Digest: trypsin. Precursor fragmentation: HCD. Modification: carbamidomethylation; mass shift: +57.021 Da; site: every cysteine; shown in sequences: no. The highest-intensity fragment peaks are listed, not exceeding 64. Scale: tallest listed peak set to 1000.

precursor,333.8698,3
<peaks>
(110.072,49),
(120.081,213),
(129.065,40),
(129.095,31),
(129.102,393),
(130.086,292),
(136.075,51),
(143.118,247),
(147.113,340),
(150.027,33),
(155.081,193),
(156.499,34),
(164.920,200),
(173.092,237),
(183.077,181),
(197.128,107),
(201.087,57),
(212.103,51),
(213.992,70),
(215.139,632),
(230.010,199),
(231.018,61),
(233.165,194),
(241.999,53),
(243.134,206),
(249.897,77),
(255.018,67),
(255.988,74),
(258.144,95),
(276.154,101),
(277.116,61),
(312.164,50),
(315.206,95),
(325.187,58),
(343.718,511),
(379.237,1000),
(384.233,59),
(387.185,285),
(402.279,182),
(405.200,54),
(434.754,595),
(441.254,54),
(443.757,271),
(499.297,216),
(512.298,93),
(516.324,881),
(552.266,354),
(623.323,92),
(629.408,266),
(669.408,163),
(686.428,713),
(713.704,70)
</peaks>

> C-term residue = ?
Residue: lysine (K).

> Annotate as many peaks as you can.
y7^2 = 379.24, y4 = 516.32, y6 = 686.43, a2 = 215.14, y8-H2O^2 = 434.75, y6^2 = 343.72, y1-H2O = 129.10, y1 = 147.11, y1-NH3 = 130.09, y8^2 = 443.76, y5 = 629.41, internal-EA-CO = 173.09, y4-NH3 = 499.30, b2 = 243.13, y3 = 402.28, internal-EA-H2O = 183.08, y6-NH3 = 669.41, y5^2 = 315.21, internal-LNR = 384.23, internal-EA = 201.09, internal-GLNR = 441.25, internal-AG = 129.07

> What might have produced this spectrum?
* LEAGLNRVK (prob. 0.99)